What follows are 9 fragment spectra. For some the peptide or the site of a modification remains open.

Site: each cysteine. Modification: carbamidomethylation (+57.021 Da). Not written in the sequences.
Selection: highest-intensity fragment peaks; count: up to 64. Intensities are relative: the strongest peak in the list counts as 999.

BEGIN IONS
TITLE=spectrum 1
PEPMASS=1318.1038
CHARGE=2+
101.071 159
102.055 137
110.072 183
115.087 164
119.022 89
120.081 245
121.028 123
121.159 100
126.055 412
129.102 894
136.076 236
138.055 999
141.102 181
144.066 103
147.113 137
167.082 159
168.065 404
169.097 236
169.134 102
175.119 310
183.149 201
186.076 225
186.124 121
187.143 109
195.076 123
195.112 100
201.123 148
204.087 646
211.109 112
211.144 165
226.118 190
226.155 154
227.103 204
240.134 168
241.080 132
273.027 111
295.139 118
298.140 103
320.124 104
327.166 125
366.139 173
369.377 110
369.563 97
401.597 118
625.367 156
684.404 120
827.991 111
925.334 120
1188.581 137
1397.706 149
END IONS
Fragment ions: nothing assigned
Putative IDs: no reliable match
Neutral mass: 2634.193 Da

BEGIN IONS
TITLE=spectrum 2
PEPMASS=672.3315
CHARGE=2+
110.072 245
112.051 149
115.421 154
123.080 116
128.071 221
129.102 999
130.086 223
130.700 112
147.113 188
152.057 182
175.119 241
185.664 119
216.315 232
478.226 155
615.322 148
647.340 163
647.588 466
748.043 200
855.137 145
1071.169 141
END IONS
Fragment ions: nothing assigned
Putative IDs: unassigned
Neutral mass: 1342.648 Da

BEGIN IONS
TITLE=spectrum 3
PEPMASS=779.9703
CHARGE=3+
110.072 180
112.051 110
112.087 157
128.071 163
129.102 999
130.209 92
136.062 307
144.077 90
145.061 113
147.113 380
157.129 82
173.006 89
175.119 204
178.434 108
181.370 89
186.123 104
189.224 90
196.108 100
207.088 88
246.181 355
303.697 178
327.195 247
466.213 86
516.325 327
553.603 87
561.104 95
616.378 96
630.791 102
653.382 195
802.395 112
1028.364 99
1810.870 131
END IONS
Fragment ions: nothing assigned
Putative IDs: unidentified
Neutral mass: 2336.889 Da

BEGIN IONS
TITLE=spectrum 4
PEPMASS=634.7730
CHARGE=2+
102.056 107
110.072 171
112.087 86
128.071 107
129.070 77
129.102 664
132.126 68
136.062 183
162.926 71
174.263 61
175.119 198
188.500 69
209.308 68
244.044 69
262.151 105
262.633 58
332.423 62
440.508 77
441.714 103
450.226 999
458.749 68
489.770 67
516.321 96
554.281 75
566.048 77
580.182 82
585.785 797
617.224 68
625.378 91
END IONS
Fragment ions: nothing assigned
Putative IDs: not identified
Neutral mass: 1267.531 Da

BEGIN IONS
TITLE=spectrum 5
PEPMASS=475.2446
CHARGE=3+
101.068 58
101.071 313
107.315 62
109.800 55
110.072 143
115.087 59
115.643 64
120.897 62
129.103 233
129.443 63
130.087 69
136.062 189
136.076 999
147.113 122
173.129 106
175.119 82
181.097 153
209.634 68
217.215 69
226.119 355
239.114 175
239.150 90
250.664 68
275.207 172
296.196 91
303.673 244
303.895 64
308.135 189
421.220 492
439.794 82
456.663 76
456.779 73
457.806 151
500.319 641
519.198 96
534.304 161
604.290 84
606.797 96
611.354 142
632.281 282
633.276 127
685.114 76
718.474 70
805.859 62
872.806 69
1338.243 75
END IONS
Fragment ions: nothing assigned
Putative IDs: none found
Neutral mass: 1422.712 Da

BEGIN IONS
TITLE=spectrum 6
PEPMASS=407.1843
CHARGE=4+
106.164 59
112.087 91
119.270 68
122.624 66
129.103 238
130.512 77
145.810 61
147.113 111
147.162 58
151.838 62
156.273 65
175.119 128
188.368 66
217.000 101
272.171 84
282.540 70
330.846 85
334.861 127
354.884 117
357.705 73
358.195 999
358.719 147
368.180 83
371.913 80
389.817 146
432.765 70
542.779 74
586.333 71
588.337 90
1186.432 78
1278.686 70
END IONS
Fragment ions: nothing assigned
Putative IDs: unknown
Neutral mass: 1624.708 Da

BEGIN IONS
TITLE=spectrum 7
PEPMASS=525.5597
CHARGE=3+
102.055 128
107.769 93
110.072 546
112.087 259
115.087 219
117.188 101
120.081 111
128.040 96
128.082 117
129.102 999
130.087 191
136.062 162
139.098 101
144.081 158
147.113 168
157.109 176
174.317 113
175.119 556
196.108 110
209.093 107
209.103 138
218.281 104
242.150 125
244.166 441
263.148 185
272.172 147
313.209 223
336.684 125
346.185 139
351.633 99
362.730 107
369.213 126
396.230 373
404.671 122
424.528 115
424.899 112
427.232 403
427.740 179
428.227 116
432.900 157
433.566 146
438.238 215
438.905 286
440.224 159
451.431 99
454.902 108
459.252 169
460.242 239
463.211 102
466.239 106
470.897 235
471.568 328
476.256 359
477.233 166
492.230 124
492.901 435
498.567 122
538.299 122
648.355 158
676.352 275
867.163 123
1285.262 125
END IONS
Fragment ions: nothing assigned
Putative IDs: no confident match
Neutral mass: 1573.657 Da

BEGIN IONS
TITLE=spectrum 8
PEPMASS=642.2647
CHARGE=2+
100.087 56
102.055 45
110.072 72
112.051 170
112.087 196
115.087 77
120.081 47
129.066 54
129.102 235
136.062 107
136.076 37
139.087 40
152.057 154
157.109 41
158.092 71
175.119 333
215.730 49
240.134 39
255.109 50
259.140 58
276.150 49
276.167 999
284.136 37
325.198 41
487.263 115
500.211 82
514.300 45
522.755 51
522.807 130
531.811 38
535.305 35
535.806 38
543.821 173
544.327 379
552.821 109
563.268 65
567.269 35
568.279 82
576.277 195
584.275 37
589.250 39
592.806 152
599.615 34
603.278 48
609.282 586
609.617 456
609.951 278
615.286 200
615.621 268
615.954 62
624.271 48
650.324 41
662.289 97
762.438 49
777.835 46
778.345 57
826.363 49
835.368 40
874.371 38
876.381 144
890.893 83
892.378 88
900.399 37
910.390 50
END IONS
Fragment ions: nothing assigned
Putative IDs: no peptide assigned
Neutral mass: 1282.515 Da

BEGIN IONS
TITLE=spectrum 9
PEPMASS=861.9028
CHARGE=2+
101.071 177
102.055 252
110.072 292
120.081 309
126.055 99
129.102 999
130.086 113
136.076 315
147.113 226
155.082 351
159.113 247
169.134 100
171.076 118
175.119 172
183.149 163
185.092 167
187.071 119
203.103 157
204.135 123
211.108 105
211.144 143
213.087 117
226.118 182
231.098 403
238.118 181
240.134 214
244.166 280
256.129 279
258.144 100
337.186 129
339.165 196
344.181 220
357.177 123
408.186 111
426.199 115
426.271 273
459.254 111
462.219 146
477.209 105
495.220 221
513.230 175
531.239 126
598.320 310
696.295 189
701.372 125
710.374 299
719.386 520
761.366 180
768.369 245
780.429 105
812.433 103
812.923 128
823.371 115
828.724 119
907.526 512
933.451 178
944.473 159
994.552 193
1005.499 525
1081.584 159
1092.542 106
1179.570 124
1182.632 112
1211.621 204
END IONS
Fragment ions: nothing assigned
Putative IDs: no peptide assigned
Neutral mass: 1721.791 Da

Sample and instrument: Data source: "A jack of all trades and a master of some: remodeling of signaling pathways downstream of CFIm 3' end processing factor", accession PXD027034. Organism(s): Homo sapiens. Spectra were acquired on Q Exactive HF.